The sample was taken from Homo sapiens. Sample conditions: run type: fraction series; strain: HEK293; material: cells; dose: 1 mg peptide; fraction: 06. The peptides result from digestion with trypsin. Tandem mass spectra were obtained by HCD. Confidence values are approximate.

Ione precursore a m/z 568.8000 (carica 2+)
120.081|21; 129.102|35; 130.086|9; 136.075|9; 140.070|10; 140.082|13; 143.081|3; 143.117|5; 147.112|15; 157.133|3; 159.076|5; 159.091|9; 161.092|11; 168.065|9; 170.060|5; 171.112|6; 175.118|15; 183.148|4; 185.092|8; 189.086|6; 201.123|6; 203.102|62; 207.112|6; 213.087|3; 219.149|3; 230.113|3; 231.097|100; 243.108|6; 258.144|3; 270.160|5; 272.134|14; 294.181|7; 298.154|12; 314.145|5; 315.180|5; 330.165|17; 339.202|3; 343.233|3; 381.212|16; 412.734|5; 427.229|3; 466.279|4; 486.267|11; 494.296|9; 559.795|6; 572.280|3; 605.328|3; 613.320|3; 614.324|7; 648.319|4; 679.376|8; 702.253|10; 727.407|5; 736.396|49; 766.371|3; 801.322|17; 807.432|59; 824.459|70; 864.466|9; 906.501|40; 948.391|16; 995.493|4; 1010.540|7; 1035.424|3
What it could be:
#1 TQ[+0.9840]VAGGQLSFK	confident
Mods: deamidation on Q2; Calculated monoisotopic mass: 1135.5873 Da; Error: -1.7 ppm; Explained intensity: 58%; Backbone bonds with an ion: 8 of 10; Precursor neutral mass: 1135.585 Da
Annotation: 120.081 [imm. F] | 129.102 [y1-H2O] | 130.086 [y1-NH3] | 143.117 [int. VA-CO] | 147.112 [y1] | 171.112 [int. VA] | 201.123 [int. LS] | 203.102 [a2] | 213.087 [b2-H2O] | 231.097 [b2] | 243.108 [int. GGQ] | 294.181 [y2] | 314.145 [int. AGGQ] | 330.165 [b3] | 381.212 [y3] | 494.296 [y4] | 559.795 [p-H2O^2] | 605.328 [y5-NH3] | 679.376 [y6] | 736.396 [y7] | 807.432 [y8] | 906.501 [y9]